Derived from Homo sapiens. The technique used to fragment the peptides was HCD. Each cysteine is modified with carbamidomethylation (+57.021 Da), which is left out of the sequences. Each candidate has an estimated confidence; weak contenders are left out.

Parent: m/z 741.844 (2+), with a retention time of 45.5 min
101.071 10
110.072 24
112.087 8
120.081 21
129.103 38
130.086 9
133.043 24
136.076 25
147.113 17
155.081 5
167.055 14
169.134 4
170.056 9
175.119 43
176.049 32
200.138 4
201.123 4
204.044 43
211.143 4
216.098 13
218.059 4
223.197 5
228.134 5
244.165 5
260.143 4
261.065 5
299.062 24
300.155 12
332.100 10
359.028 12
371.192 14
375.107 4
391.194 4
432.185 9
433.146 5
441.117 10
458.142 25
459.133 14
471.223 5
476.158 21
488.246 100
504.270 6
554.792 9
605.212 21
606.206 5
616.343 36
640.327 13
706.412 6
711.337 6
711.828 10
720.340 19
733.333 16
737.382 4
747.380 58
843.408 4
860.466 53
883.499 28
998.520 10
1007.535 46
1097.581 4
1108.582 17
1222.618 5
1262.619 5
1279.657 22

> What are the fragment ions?
imm R-NH3 (112.087) | imm F (120.081) | imm C(cam) (133.043) | y1 (175.119) | a1 (176.049) | b1 (204.044) | NT internal (216.098) | MK internal (260.143) | b2 (261.065) | b3 (375.107) | y3 (391.194) | b4-H2O (458.142) | b4-NH3 (459.133) | y4-NH3 (471.223) | b4 (476.158) | y4 (488.246) | y8++ (504.270) | y9++ (554.792) | b5-H2O (605.212) | y5 (616.343) | y11++ (640.327) | prec-NH3++ (733.333) | y6 (747.380) | y7 (860.466) | y8 (1007.535) | y9 (1108.582) | y10 (1222.618) | y11-NH3 (1262.619) | y11 (1279.657)

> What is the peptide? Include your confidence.
[+43.0058]-CGNTFLMKPSER
Estimated confidence: secure, 99%

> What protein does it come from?
Methylmalonate-semialdehyde/malonate-semialdehyde dehydrogenase [acylating], mitochondrial (ALDH6A1, Q02252), residues 202 to 213.